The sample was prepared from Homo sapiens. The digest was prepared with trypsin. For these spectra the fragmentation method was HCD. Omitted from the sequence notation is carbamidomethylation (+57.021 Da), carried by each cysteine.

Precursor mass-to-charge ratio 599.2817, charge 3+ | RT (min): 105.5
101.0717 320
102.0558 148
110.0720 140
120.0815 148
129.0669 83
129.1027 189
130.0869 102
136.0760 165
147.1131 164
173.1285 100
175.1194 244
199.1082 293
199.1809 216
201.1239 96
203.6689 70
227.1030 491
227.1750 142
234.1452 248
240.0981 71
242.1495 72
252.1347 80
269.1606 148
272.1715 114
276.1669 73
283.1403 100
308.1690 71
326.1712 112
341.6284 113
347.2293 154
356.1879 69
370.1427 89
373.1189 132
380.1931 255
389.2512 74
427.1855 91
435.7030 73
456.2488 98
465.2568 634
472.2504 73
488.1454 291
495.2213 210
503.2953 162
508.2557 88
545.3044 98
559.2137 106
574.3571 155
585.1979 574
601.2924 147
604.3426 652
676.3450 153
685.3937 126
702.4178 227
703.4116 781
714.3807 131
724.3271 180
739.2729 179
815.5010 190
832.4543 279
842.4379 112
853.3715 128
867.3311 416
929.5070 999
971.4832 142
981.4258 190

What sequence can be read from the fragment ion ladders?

The precursor sits at m/z 599.2817 with charge 3+, so the neutral mass is 1794.823 Da.

Here is the y series, read from the C-terminus and starting from water plus a proton (19.018):
y1 175.1194: +156.1016 = R
y2 276.1669: +101.0475 = T
y3 389.2512: +113.0843 = L/I
y4 503.2953: +114.0441 = N
y5 604.3426: +101.0473 = T
y6 703.4116: +99.0690 = V
y7 832.4543: +129.0427 = E
y8 929.5070: +97.0527 = P
The gap from the last y ion to the whole peptide (MH+) is 866.32, which corresponds to a gap (residues unknown)

b ladder, starting at 1.007 for a proton, read from the N-terminus:
b ion 373.1189: +372.1116 = a gap (residues unknown)
b ion 488.1454: +115.0265 = D
b ion 585.1979: +97.0525 = P
b ion 739.2729: +154.0750 = a gap that fits G + P (order open)
b ion 867.3311: +128.0582 = Q

Partial sequence: <gap 372.1116>DP<gap 154.0750>QPEVTNLTR. Any L could be I.

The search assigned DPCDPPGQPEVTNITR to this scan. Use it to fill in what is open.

- DPC(cam): calculated 372.110, observed 372.1116
- PG: calculated 154.074, observed 154.0750
The whole peptide comes to 1794.821 Da, against 1794.823 measured.

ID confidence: 0.98
Assigned peaks:
101.0717 → imm(Q)
102.0558 → imm(E)
173.1285 → internal-VT-CO
175.1194 → y1
199.1082 → internal-PE-CO
201.1239 → internal-VT
227.1030 → internal-PE
252.1347 → internal-PPG
276.1669 → y2
283.1403 → internal-PGQ
326.1712 → internal-PEV
373.1189 → b3
380.1931 → internal-PPGQ
389.2512 → y3
456.2488 → y8-H2O^2
465.2568 → y8^2
488.1454 → b4
503.2953 → y4
585.1979 → b5
604.3426 → y5
685.3937 → y6-H2O
703.4116 → y6
739.2729 → b7
832.4543 → y7
867.3311 → b8
929.5070 → y8